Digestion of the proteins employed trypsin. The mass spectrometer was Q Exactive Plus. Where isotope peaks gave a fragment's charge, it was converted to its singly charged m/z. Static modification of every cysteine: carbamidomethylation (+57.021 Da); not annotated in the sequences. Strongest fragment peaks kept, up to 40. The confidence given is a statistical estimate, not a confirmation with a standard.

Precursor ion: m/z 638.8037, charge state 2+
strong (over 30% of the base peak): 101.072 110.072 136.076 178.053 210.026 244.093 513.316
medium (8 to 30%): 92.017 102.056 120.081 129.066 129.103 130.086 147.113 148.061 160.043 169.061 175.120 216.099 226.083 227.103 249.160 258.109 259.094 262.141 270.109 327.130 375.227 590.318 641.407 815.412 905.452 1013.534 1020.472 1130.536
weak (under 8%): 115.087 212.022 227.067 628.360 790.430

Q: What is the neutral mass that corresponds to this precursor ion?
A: Take the m/z, subtract 1.00728, multiply what remains by 2, and you get 1275.593 Da.

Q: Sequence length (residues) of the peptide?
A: Peptide length = 12 residues.

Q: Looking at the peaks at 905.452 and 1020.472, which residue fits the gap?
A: Peak-to-peak difference 115.020; matches aspartate (D), residue mass 115.027.

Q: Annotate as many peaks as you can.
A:
mz,ion
147.113,y1
262.141,y2
375.227,y3
590.318,y5
790.430,y7
905.452,y8
1020.472,y9
129.066,b2
129.103,y1-H2O
130.086,y1-NH3
1130.536,y10-H2O
101.072,a2

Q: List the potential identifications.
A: GAQDDSLSQIDK
Reliability: 0.99
Other candidates: nothing close